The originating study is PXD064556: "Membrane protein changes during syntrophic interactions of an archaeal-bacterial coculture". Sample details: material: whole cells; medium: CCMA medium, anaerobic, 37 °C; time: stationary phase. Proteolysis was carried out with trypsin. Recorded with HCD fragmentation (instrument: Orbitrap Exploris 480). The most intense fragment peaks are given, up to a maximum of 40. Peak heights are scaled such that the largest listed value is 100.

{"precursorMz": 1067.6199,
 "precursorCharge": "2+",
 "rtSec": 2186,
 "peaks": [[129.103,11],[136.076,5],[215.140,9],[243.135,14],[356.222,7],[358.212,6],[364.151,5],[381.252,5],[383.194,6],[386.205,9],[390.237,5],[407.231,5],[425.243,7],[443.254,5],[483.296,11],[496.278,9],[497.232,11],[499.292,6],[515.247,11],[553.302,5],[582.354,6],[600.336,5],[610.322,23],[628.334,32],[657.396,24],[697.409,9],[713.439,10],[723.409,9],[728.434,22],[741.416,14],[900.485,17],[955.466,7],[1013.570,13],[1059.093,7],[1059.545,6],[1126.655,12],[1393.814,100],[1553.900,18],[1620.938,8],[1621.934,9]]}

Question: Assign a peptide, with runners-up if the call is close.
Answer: EILSAGGIPAVIIGDAPGIKDK
Confidence in the match: very strong

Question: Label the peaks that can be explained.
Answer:
ion	m/z
y14	1393.814
b7	628.334
y6	657.396
b7-18	610.322
y7	728.434
y9	900.485
b2	243.135
b8	741.416
y10	1013.570
y11	1126.655
y1-18	129.103
a2	215.140
y17 isotope	1621.934
y14^2	697.409
b5-18	496.278
b8-18	723.409
y17	1620.938
prec-17^2	1059.093
b3	356.222
b4-18	425.243
a7	600.336
y3	390.237
b4	443.254
int. IPAV	381.252
b6-18	553.302

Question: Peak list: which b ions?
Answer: b2, b3, b4, b7 and b8.

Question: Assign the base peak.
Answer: Ion y14 is the peak at m/z 1393.814: the last 14 residues (PAVIIGDAPGIKDK), charge 1+.